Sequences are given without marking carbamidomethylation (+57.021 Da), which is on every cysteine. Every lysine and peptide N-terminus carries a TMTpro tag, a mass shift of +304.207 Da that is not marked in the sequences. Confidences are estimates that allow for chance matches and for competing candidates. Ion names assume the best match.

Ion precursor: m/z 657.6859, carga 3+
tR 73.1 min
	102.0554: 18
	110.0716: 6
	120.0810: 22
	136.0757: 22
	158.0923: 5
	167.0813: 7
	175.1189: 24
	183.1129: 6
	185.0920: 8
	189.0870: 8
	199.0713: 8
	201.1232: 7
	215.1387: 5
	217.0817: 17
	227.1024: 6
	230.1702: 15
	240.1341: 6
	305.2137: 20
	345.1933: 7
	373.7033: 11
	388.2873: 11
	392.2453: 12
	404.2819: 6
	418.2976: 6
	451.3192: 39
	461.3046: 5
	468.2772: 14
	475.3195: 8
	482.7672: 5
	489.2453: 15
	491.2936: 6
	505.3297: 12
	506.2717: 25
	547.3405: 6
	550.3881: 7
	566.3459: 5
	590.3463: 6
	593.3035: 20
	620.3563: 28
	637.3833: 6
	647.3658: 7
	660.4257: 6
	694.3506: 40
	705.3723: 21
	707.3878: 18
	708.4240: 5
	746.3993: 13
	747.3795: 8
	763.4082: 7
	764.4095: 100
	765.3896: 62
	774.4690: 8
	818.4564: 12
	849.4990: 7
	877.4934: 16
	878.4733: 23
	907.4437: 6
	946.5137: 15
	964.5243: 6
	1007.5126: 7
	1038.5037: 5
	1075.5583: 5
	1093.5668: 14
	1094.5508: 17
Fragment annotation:
175.1189: y1 +R
506.2717: y4 +PSF
593.3035: y5 +S
694.3506: y6 +T
765.3896: y7 +A
878.4733: y8 +I
1007.5126: y9 +E
1094.5508: y10 +S
392.2453: b1 +S
505.3297: b2 +L
620.3563: b3 +D
707.3878: b4 +S
764.4095: b5 +G
877.4934: b6 +I
964.5243: b7 +S
1093.5668: b8 +E
158.0923: y1-NH3
489.2453: y4-NH3
747.3795: y7-H2O
746.3993: b5-H2O
946.5137: b7-H2O
1075.5583: b8-H2O
849.4990: a6
167.0813: int(SP-H2O)
183.1129: int(IS-H2O)
185.0920: int(SP)
189.0870: int(TS)
199.0713: int(SE-H2O)
201.1232: int(IS)
217.0817: int(SE)
102.0554: Imm-E
120.0810: Imm-F
305.2137: cleaved tag
Potential peptides:
1) SLDSGISEIATSPSFR (0.99)
Mods: only the fixed ones
Error: +3.9 ppm
Neutral mass: 1970.036 Da

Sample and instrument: Sample: Arabidopsis thaliana. Sample conditions: material: seedlings; medium: MS solid medium. Protease: trypsin. Data were collected with HCD fragmentation on Q Exactive HF.